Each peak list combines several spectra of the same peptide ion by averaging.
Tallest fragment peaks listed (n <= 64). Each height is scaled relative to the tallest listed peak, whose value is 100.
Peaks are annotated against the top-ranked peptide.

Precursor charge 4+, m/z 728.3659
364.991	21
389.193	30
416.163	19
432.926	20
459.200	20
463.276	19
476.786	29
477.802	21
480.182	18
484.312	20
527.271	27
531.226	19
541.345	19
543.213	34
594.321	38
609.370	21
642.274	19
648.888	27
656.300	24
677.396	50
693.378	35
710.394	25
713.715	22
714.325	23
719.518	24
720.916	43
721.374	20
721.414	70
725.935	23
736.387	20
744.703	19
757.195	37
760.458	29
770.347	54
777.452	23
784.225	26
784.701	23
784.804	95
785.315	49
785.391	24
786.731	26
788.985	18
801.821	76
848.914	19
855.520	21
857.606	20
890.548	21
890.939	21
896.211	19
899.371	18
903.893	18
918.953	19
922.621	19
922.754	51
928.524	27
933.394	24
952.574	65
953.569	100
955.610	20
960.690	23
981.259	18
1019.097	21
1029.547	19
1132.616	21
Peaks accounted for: 855.520 [y8]; 952.574 [y9 +P]; 476.786 [y9 2+]; 543.213 [b6]; 656.300 [b7 +I]; 770.347 [b8 +N]; 933.394 [b9 +Y]; 541.345 [y5-H2O]
Peptide: PADGAMINYVEGDMFSFIPPAQTVVLK (60%)

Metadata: Biological source: Zea mays. MS/MS fragmentation: CID.